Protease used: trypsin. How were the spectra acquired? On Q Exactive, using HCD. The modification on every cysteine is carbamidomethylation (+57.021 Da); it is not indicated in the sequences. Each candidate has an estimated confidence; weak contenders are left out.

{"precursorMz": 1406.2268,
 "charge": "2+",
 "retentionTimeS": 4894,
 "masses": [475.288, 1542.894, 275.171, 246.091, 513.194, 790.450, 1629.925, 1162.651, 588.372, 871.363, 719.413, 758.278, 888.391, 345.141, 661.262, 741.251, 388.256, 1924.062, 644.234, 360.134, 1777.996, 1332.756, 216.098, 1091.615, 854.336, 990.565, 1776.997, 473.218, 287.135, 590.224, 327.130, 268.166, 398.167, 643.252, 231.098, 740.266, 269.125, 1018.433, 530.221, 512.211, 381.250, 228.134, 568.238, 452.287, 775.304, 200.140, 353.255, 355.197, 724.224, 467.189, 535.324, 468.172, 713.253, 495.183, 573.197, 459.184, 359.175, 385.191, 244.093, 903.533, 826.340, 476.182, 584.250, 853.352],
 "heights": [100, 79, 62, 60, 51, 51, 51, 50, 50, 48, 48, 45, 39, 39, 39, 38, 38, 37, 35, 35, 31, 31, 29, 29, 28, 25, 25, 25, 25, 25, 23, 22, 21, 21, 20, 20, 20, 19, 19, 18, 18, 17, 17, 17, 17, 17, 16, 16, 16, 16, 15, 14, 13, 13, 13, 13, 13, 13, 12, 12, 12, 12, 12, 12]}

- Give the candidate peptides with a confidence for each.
  ANTENMNIFFSPLGIATSLAMLSLGAK
Est. probability: 0.99

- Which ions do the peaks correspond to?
  200.140 → y2-H2O
216.098 → int NT
228.134 → int NI
231.098 → int TE
244.093 → int EN
246.091 → int NM
268.166 → int PLG
269.125 → b3-H2O
275.171 → y3
287.135 → b3
327.130 → int NTE-H2O
345.141 → int NTE
355.197 → int SPLG
359.175 → int MNI
360.134 → int NMN
381.250 → int PLGI
388.256 → y4
398.167 → b4-H2O
452.287 → int PLGIA
459.184 → int NTEN
473.218 → int NMNI
475.288 → y5
476.182 → int TENM
512.211 → b5-H2O
513.194 → b5-NH3
530.221 → b5
588.372 → y6
643.252 → b6-H2O
644.234 → b6-NH3
661.262 → b6
719.413 → y7
758.278 → b7-NH3
775.304 → b7
790.450 → y8
871.363 → b8-NH3
888.391 → b8
903.533 → y9
990.565 → y10
1018.433 → b9-NH3
1091.615 → y11
1162.651 → y12
1332.756 → y14
1542.894 → y16
1629.925 → y17
1776.997 → y18
1777.996 → y18 iso1
1924.062 → y19